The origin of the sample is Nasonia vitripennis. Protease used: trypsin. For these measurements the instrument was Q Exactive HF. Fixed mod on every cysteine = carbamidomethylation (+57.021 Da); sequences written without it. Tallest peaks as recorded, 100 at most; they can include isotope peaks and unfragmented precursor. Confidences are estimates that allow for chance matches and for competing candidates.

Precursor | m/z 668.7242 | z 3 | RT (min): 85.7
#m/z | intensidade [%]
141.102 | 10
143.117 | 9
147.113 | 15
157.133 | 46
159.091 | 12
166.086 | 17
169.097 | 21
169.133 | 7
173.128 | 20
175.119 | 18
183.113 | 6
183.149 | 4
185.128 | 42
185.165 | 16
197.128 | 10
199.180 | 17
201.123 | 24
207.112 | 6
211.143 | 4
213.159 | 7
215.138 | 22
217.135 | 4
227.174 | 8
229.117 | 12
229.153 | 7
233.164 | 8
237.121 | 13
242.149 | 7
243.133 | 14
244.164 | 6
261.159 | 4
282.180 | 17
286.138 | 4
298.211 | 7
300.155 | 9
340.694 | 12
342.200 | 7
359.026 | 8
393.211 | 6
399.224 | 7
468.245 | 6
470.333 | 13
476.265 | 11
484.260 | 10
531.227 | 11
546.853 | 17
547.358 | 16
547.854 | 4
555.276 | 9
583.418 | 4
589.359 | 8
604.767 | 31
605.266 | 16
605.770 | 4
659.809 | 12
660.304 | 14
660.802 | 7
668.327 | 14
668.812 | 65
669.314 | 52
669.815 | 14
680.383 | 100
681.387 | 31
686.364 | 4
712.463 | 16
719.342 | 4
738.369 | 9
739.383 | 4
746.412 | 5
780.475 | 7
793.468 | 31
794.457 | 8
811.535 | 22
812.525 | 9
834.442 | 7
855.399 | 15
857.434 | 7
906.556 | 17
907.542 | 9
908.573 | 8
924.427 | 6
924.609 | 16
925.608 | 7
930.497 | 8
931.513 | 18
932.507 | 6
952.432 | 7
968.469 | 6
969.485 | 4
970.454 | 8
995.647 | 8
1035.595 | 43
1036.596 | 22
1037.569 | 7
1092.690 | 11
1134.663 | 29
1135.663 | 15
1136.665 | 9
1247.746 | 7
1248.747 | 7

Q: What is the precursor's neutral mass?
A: 2003.151 Da, where the mass equals 3 times (m/z − 1.00728).

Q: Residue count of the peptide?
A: 19 residues long.

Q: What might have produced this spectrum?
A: ALLSSVDALVEILPVTAHR
Probability correct: 0.99

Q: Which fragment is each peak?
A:
| m/z | ion |
|---|---|
| 175.119 | y1 |
| 484.260 | y4 |
| 680.383 | y6 |
| 340.694 | y6++ |
| 793.468 | y7 |
| 906.556 | y8 |
| 1035.595 | y9 |
| 1134.663 | y10 |
| 1247.746 | y11 |
| 185.128 | b2 |
| 298.211 | b3 |
| 686.364 | b7 |
| 157.133 | a2 |
| 286.138 | int(VDA) |
| 300.155 | int(DAL) |
| 342.200 | int(LVE) |
| 399.224 | int(VDAL) |
| 681.387 | y6 13C |
| 1036.596 | y9 13C |
| 1135.663 | y10 13C |
| 1136.665 | y10 13C2 |
| 1248.747 | y11 13C |

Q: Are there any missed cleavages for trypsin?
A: Missed sites: 0.

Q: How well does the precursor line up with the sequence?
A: Using the theoretical m/z of 668.7211, one obtains an error of +4.6 ppm.

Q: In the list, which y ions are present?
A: y1, y4, y6, y7, y8, y9, y10 and y11.